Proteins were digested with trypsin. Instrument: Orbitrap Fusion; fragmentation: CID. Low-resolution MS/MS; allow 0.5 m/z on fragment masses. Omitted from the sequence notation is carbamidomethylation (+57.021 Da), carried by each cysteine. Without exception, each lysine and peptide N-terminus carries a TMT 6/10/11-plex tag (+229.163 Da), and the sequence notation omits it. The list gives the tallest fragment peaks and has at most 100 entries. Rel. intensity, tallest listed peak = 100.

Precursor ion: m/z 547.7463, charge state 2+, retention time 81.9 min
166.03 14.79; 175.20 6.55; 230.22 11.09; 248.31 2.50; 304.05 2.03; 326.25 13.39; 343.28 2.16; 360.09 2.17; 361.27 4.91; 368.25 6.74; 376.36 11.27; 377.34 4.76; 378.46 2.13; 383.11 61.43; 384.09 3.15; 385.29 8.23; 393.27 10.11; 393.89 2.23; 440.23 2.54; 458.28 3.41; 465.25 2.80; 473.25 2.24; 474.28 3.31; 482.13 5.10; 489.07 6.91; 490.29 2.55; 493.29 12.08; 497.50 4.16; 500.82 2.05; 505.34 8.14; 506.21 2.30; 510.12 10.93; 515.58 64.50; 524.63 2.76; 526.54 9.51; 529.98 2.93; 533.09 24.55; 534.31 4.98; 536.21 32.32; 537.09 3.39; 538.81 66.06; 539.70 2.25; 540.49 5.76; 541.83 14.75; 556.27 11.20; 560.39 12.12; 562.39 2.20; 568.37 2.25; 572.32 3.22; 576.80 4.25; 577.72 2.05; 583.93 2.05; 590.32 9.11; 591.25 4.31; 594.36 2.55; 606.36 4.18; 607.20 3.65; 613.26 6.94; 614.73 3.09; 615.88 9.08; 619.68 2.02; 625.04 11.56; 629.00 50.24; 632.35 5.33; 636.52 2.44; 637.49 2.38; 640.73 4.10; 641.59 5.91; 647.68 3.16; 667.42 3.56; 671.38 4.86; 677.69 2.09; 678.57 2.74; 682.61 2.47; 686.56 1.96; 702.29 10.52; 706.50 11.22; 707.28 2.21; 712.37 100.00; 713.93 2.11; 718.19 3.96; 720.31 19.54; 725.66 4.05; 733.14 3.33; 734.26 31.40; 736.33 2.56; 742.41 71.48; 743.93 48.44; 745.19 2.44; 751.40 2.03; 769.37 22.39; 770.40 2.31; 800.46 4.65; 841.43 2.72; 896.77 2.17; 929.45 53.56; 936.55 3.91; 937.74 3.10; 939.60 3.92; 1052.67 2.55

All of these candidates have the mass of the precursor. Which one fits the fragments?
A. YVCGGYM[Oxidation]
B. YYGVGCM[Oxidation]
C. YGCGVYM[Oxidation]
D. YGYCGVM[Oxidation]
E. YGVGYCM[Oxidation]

B - YYGVGCM[Oxidation]. The number of matched b and y ions is 4 for A, 12 for B, 5 for C, 6 for D and 8 for E.

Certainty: 99%
Peak identities:
ion	m/z
y1	166.03
y2	326.25
y3	383.11
y4	482.13
y6	702.29
b1	393.27
b2	556.27
b3	613.26
b4	712.37
b5	769.37
b6	929.45
b5-H2O	751.40
prec-H2O++	538.81
y3 M+1	384.09
b5 M+1	770.40